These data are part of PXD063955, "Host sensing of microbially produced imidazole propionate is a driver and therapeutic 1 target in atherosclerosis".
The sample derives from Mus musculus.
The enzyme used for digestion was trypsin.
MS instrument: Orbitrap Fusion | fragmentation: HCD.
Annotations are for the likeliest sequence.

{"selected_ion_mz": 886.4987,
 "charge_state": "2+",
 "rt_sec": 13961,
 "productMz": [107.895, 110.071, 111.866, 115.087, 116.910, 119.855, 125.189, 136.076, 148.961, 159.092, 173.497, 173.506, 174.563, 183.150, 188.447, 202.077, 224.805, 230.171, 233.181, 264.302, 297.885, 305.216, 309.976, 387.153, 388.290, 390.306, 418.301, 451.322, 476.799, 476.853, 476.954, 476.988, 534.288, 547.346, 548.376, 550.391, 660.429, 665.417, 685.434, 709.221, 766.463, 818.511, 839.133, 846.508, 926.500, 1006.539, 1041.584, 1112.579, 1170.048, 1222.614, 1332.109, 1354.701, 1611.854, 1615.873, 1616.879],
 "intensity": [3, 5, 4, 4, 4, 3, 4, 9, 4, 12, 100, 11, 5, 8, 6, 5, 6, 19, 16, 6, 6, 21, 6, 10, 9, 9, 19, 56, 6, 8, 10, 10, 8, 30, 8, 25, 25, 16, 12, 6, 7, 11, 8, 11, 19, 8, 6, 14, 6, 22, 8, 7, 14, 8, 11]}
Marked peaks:
y1 451.322
y2 550.391
y3 665.417
y4 766.463
y5 926.500
y6 1112.579
y8 1354.701
b1 418.301
b2 547.346
b3 660.429
b4 846.508
b5 1006.539
b7 1222.614
a1 390.306
a4 818.511
Imm-W 159.092
intact tag 305.216
Interpretation: (tmtpro)-LELWC(cam)TDVK(tmtpro), secure
Modifications: a TMTpro tag on the N-terminus, carbamidomethylation on C5 and a TMTpro tag on K9
Molecular formula: C68[13C]14H132N14[15N]4O22S
Intensity explained: 45%
Cleavages seen: 8 of 8
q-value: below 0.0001
Species: Mus musculus
Order taken from the database: none